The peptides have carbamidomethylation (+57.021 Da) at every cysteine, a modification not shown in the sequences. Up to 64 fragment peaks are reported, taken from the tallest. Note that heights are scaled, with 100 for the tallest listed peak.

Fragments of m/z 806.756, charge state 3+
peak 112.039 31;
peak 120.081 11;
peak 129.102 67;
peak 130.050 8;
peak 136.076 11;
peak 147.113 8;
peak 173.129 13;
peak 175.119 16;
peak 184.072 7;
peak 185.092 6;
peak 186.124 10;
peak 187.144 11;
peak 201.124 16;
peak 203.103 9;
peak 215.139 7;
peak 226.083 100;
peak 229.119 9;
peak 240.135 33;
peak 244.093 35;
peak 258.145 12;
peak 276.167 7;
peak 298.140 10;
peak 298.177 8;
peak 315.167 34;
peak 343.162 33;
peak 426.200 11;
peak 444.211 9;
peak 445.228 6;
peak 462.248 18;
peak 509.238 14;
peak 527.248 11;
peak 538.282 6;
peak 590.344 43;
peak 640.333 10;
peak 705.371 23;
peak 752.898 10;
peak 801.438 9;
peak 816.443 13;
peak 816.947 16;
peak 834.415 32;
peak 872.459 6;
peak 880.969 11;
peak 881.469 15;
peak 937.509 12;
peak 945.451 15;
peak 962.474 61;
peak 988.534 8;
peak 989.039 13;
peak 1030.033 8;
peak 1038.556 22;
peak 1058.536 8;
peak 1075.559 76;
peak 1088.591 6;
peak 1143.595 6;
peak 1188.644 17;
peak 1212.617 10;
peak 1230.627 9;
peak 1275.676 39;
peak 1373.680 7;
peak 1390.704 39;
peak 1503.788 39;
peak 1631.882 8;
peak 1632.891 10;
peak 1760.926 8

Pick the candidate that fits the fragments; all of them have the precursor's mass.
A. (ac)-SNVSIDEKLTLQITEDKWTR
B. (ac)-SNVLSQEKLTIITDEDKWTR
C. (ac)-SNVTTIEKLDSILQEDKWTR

Answer C: (ac)-SNVTTIEKLDSILQEDKWTR.

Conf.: 0.99
Peak annotations:
- b1, 130.05
- VT-CO internal, 173.13
- y1, 175.12
- TT-H2O internal, 185.09
- TI-CO internal, 187.14
- VT internal, 201.12
- TT internal, 203.10
- TI internal, 215.14
- b2-H2O, 226.08
- LD internal, 229.12
- EK-H2O internal, 240.14
- b2, 244.09
- EK internal, 258.15
- y2, 276.17
- a3, 315.17
- b3, 343.16
- b4-H2O, 426.20
- b4, 444.21
- TTIE internal, 445.23
- y3, 462.25
- b5-H2O, 527.25
- y8++, 538.28
- y4, 590.34
- b6-H2O, 640.33
- y5, 705.37
- y13++, 816.44
- y13++ isotope, 816.95
- y6, 834.42
- y14-NH3++, 872.46
- y14++, 880.97
- y14++ isotope, 881.47
- y15++, 937.51
- y7-NH3, 945.45
- y7, 962.47
- y17++, 1038.56
- y8-NH3, 1058.54
- y8, 1075.56
- b10, 1143.60
- y9, 1188.64
- b11-H2O, 1212.62
- b11, 1230.63
- y10, 1275.68
- y11-NH3, 1373.68
- y11, 1390.70
- y12, 1503.79
- y13, 1631.88
- y13 isotope, 1632.89
- y14, 1760.93